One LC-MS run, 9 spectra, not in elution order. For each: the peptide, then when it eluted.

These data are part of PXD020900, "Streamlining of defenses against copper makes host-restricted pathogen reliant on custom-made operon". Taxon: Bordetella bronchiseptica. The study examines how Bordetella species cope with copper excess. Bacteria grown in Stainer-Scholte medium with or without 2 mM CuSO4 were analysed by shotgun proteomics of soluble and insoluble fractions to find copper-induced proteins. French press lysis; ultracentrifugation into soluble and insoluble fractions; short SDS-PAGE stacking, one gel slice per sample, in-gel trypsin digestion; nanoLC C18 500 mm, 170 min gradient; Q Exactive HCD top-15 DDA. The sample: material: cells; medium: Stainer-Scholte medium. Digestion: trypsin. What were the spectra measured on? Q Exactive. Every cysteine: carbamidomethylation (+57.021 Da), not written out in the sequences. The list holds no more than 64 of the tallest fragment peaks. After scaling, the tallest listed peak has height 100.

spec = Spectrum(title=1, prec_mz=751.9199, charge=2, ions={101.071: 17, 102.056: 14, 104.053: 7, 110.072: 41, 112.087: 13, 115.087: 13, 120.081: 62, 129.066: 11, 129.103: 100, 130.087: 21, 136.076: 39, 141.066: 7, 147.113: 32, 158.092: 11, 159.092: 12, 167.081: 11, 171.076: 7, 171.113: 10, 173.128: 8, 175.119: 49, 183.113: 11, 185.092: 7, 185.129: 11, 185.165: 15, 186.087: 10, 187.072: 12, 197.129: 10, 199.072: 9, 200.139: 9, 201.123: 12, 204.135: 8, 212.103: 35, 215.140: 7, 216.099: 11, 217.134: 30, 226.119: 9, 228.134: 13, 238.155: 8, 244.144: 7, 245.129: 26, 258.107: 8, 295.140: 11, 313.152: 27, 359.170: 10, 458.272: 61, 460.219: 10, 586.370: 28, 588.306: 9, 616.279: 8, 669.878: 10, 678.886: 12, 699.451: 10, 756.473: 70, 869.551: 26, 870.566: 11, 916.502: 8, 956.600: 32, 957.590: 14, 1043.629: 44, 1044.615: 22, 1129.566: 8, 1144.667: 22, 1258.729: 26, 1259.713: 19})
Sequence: FPNTSSIGIKPVSR (secure)
Ion assignments: 112.087 [immonium R-NH3], 120.081 [immonium F], 158.092 [y1-NH3], 171.113 [internal IG], 173.128 [internal SI-CO], 175.119 [y1], 183.113 [internal SI-H2O], 197.129 [internal PV], 201.123 [internal SI], 212.103 [internal PN], 216.099 [internal NT], 217.134 [a2], 244.144 [y2-H2O], 245.129 [b2], 295.140 [internal PNT-H2O], 313.152 [internal PNT], 359.170 [b3], 458.272 [y4], 460.219 [b4], 586.370 [y5], 616.279 [b6-H2O], 669.878 [y13-NH3++], 699.451 [y6], 756.473 [y7], 869.551 [y8], 956.600 [y9], 1043.629 [y10], 1144.667 [y11], 1258.729 [y12]
RT (min): 115.0

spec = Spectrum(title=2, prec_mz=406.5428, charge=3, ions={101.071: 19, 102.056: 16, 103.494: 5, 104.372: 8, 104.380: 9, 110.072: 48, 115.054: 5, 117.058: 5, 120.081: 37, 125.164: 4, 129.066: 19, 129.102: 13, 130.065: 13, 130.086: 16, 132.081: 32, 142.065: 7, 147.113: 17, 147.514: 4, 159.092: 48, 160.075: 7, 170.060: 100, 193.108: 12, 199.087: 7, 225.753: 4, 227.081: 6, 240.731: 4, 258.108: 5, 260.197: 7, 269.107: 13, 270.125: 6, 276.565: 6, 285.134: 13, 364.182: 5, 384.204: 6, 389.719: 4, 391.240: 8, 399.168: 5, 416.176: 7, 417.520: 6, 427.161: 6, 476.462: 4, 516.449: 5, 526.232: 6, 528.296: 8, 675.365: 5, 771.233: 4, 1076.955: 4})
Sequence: WGAEVFHMLK (secure)
Ion assignments: 102.056 [immonium E], 110.072 [immonium H], 120.081 [immonium F], 129.102 [y1-H2O], 130.086 [y1-NH3], 147.113 [y1], 159.092 [immonium W], 258.108 [internal GAE], 260.197 [y2], 384.204 [internal VFH], 391.240 [y3], 416.176 [internal FHM], 528.296 [y4], 675.365 [y5]
RT (min): 160.1

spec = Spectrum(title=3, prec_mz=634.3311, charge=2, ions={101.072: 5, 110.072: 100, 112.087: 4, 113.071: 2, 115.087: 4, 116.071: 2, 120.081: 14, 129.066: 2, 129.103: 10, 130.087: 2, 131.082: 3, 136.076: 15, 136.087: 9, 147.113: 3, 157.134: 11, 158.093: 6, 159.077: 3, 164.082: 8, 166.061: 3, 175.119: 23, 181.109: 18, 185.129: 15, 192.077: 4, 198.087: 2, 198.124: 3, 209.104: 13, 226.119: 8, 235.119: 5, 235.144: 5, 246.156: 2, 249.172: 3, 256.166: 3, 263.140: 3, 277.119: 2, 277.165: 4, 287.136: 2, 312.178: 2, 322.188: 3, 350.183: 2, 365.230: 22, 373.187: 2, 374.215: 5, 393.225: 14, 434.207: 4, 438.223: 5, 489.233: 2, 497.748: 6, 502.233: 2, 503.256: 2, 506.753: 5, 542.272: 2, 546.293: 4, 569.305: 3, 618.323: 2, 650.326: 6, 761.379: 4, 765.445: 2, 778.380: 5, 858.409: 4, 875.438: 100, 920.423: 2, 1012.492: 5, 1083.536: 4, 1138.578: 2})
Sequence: ALAHPQFEQAR (secure)
Ion assignments: 101.072 [immonium Q], 110.072 [immonium H], 112.087 [immonium R-NH3], 120.081 [immonium F], 157.134 [a2], 158.093 [y1-NH3], 175.119 [y1], 181.109 [internal AH-CO], 185.129 [b2], 198.124 [internal PQ-CO], 209.104 [internal AH], 226.119 [internal PQ], 235.119 [internal HP], 246.156 [y2], 256.166 [b3], 277.119 [internal FE], 322.188 [internal LAH], 365.230 [a4], 373.187 [internal PQF], 374.215 [y3], 393.225 [b4], 438.223 [y7++], 497.748 [y8-H2O++], 502.233 [internal PQFE], 503.256 [y4], 506.753 [y8++], 542.272 [y9++], 650.326 [y5], 778.380 [y6], 858.409 [y7-NH3], 875.438 [y7], 1012.492 [y8], 1083.536 [y9]
RT (min): 60.0

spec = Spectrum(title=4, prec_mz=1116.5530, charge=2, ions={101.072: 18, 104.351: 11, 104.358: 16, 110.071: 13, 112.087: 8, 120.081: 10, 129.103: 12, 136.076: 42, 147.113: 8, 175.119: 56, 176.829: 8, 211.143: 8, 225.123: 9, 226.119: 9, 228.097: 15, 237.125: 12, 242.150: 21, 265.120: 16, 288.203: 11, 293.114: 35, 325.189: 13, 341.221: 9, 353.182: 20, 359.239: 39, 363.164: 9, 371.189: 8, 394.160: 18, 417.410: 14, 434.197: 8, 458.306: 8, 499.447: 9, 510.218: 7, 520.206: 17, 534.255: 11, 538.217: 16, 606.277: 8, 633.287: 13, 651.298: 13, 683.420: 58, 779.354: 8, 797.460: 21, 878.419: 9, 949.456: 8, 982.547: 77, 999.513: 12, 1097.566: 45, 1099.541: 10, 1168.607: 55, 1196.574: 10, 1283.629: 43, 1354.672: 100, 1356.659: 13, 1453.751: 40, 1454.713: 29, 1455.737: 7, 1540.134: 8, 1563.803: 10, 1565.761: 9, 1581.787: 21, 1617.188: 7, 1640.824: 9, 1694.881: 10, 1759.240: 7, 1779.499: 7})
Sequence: GSTYELQVADADGQNPQVALR (secure)
Ion assignments: 101.072 [immonium Q], 112.087 [immonium R-NH3], 136.076 [immonium Y], 175.119 [y1], 226.119 [internal PQ], 228.097 [b3-H2O], 237.125 [internal TY-CO], 242.150 [internal LQ], 265.120 [internal TY], 288.203 [y2], 293.114 [internal YE], 325.189 [internal PQV], 341.221 [internal LQV], 353.182 [internal ELQ-H2O], 359.239 [y3], 371.189 [internal ELQ], 394.160 [internal TYE], 458.306 [y4], 510.218 [a5], 520.206 [b5-H2O], 534.255 [internal YELQ], 538.217 [b5], 633.287 [b6-H2O], 651.298 [b6], 683.420 [y6], 779.354 [b7], 797.460 [y7], 878.419 [b8], 949.456 [b9], 982.547 [y9], 1097.566 [y10], 1168.607 [y11], 1283.629 [y12], 1354.672 [y13], 1453.751 [y14], 1563.803 [y15-H2O], 1581.787 [y15], 1694.881 [y16]
RT (min): 166.5

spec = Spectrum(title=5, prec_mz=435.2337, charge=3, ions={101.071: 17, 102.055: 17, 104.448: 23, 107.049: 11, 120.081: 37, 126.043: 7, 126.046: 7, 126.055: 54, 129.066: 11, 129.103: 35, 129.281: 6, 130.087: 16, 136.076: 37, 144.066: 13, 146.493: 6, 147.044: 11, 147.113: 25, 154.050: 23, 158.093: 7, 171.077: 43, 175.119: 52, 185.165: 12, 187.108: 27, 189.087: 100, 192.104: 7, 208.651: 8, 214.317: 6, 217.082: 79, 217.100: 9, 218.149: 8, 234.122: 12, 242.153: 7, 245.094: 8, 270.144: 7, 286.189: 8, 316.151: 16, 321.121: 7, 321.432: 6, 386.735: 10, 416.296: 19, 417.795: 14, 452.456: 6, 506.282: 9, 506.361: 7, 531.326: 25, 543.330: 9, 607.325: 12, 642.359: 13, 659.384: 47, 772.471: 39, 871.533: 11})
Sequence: SETDVLQDLKR (secure)
Ion assignments: 101.071 [immonium Q], 102.055 [immonium E], 158.093 [y1-NH3], 175.119 [y1], 189.087 [a2], 208.651 [y3++], 217.082 [b2], 286.189 [y2-NH3], 316.151 [internal TDV], 386.735 [y6++], 416.296 [y3], 531.326 [y4], 642.359 [y5-NH3], 659.384 [y5], 772.471 [y6], 871.533 [y7]
RT (min): 107.1

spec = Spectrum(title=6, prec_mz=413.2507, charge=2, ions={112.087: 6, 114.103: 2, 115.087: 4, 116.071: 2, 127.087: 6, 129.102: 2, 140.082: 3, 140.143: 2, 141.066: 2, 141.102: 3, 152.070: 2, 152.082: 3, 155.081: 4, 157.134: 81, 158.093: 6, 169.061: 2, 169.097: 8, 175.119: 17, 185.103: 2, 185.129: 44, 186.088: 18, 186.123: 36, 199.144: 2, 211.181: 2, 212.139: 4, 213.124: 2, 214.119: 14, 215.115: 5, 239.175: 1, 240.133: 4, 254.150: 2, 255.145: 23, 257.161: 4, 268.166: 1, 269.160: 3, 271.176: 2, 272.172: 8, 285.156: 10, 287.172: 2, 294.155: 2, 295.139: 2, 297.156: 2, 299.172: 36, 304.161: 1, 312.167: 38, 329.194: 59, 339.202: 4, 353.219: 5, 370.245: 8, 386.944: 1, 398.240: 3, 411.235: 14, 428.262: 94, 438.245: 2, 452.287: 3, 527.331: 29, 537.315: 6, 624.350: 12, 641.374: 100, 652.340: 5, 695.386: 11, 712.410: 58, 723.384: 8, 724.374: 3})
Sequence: LANVVGPR (secure)
Ion assignments: 112.087 [immonium R-NH3], 127.087 [internal GP-CO], 155.081 [internal GP], 157.134 [a2], 158.093 [y1-NH3], 175.119 [y1], 185.129 [b2], 186.088 [internal AN], 186.123 [internal NV-CO], 199.144 [internal VV], 214.119 [internal NV], 254.150 [internal VGP], 255.145 [y2-NH3], 271.176 [a3], 272.172 [y2], 285.156 [internal ANV], 299.172 [b3], 312.167 [y3-NH3], 329.194 [y3], 353.219 [internal VVGP], 370.245 [a4], 398.240 [b4], 411.235 [y4-NH3], 428.262 [y4], 527.331 [y5], 624.350 [y6-NH3], 641.374 [y6], 695.386 [y7-NH3], 712.410 [y7]
RT (min): 62.5

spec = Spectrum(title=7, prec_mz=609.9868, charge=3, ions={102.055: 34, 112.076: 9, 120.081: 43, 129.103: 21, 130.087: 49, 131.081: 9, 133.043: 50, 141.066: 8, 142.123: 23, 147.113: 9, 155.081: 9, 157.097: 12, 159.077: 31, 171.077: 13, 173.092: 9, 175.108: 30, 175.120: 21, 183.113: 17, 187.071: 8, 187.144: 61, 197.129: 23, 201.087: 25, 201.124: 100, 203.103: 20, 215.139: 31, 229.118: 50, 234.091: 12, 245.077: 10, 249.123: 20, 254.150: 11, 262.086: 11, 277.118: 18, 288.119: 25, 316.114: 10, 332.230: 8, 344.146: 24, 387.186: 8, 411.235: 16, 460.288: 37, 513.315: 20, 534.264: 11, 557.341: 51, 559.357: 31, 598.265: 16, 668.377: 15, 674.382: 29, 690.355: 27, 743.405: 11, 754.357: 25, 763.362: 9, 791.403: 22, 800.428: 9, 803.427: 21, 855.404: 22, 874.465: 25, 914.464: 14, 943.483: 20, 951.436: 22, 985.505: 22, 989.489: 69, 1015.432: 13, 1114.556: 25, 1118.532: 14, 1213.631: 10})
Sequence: ITLSAEVEANDQPGAGKK (secure)
Ion assignments: 102.055 [immonium E], 129.103 [y1-H2O], 130.087 [y1-NH3], 147.113 [y1], 187.144 [a2], 197.129 [b2-H2O], 215.139 [b2], 288.119 [internal SAE], 332.230 [y3], 387.186 [internal SAEV], 411.235 [internal PGAGK], 460.288 [y5], 557.341 [y6], 668.377 [y7-NH3], 800.428 [y8], 914.464 [y9], 985.505 [y10], 1114.556 [y11]
Looks chimeric with: VEDAEDVALTR, charge 2, m/z 609.30; its peaks: 175.120 [y1], 229.118 [b2], 344.146 [b3], 559.357 [y5], 674.382 [y6], 803.427 [y7], 874.465 [y8], 989.489 [y9], 1118.532 [y10]
RT (min): 94.6

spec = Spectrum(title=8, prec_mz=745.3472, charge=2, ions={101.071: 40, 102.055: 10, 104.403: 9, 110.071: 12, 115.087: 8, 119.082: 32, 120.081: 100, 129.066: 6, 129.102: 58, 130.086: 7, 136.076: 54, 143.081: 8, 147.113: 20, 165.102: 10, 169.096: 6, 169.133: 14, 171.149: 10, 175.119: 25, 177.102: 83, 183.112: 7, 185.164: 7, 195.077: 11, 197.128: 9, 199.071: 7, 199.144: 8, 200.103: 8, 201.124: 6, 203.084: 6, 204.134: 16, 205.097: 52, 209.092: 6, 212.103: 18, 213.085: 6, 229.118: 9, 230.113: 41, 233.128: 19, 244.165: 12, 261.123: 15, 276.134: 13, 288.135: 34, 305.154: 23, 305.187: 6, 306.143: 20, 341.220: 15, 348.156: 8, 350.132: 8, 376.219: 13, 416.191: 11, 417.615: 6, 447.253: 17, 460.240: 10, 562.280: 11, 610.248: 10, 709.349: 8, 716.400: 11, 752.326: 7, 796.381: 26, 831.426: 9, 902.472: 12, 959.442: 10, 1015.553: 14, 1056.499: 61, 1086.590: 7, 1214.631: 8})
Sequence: GFTQPYSFDAATGK (probable)
Ion assignments: 101.071 [immonium Q], 115.087 [internal AA-CO], 120.081 [immonium F], 129.102 [y1-H2O], 130.086 [y1-NH3], 136.076 [immonium Y], 143.081 [internal AA], 147.113 [y1], 177.102 [a2], 204.134 [y2], 205.097 [b2], 212.103 [internal TQ-H2O], 230.113 [internal TQ], 233.128 [internal PY-CO], 261.123 [internal PY], 288.135 [b3-H2O], 306.143 [b3], 348.156 [internal PYS], 350.132 [internal SFD], 376.219 [y4], 416.191 [b4-H2O], 447.253 [y5], 562.280 [y6], 610.248 [internal PYSFD], 709.349 [y7], 796.381 [y8], 959.442 [y9], 1056.499 [y10]
RT (min): 139.5

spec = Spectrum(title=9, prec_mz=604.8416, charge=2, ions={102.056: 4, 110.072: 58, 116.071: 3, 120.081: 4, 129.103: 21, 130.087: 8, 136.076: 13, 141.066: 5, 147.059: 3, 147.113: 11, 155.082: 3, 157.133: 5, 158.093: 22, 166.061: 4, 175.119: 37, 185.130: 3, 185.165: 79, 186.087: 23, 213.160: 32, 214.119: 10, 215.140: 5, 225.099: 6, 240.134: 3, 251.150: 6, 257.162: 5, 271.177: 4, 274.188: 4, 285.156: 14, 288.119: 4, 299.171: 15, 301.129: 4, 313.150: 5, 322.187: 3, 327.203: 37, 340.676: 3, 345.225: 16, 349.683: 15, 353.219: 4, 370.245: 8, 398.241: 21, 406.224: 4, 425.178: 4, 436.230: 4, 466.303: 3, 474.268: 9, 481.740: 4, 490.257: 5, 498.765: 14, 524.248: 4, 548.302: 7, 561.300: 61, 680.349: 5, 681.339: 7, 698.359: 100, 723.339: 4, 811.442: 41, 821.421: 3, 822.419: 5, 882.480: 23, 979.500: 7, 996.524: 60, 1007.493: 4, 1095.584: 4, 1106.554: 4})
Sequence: LVNALHSEAVR (secure)
Ion assignments: 102.056 [immonium E], 110.072 [immonium H], 157.133 [internal AL-CO], 158.093 [y1-NH3], 175.119 [y1], 185.130 [internal AL], 185.165 [a2], 186.087 [internal NA], 213.160 [b2], 214.119 [internal VN], 225.099 [internal HS], 251.150 [internal LH], 257.162 [y2-NH3], 274.188 [y2], 285.156 [internal VNA], 288.119 [internal SEA], 299.171 [internal NAL], 322.187 [internal ALH], 327.203 [b3], 340.676 [y6-H2O++], 345.225 [y3], 349.683 [y6++], 370.245 [a4], 398.241 [b4], 406.224 [y7++], 425.178 [internal HSEA], 436.230 [internal NALH], 474.268 [y4], 490.257 [y9-NH3++], 498.765 [y9++], 548.302 [y10++], 561.300 [y5], 680.349 [y6-H2O], 681.339 [y6-NH3], 698.359 [y6], 811.442 [y7], 882.480 [y8], 979.500 [y9-NH3], 996.524 [y9], 1095.584 [y10]
RT (min): 64.0